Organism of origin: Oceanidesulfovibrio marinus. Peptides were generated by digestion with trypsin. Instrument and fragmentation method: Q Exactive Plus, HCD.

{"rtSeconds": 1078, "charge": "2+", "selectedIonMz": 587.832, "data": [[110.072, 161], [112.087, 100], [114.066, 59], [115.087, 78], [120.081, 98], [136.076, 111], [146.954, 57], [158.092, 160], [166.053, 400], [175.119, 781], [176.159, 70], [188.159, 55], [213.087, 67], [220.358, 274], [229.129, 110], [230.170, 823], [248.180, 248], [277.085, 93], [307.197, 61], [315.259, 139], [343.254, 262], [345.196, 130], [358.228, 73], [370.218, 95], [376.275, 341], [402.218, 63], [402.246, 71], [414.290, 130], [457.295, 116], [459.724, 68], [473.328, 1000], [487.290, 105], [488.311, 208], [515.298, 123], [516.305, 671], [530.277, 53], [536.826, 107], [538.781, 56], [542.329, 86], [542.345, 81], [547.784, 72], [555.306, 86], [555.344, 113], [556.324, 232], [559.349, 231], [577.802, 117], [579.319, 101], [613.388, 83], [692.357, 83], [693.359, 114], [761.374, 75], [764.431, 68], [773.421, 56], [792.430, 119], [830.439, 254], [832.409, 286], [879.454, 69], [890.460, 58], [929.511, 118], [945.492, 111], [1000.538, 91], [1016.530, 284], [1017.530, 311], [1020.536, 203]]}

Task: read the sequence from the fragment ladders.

Precursor neutral mass is 1173.649 Da (m/z 587.832, charge state 2+).

Stepping through the y ions from the C-terminus, beginning from water plus a proton (19.018):
y1 175.119: +156.101 = R
y ion 402.246: +227.127 = a gap, perhaps A + R, or L/I + N, or Q + V
y ion 761.374: +359.128 = unidentified residues
y ion 832.409: +71.035 = A
Step from the final y ion to the whole peptide (MH+): 342.25 = L/I with the terminal +229.16

Start at 1.007 (a proton) and follow the b series from the N-terminus:
b1 343.254: +342.247 = L/I with the terminal +229.16
b2 414.290: +71.036 = A
b3 542.345: +128.055 = Q
b4 613.388: +71.043 = A
b5 773.421: +160.033 = C(+57.02)
b6 830.439: +57.018 = G
b7 929.511: +99.072 = V
b8 1000.538: +71.027 = A
Difference between MH+ less water and the last b ion: 156.11 = R

The assignment is (tmt)-LAQAC(cam)GVAR, and calculation gives its mass as 1173.649 Da. The mass differences alone cannot distinguish L from I.

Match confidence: confident
Assigned peaks: imm. R-NH3 = 112.09, y1-NH3 = 158.09, y1 = 175.12, y2-NH3 = 229.13, cleaved tag = 230.17, a1 = 315.26, b1 = 343.25, y4 = 402.25, b2 = 414.29, b3 = 542.35, parent-NH3(2+) = 579.32, b4 = 613.39, y7 = 761.37, b5 = 773.42, b6 = 830.44, y8 = 832.41, b7 = 929.51, b8 = 1000.54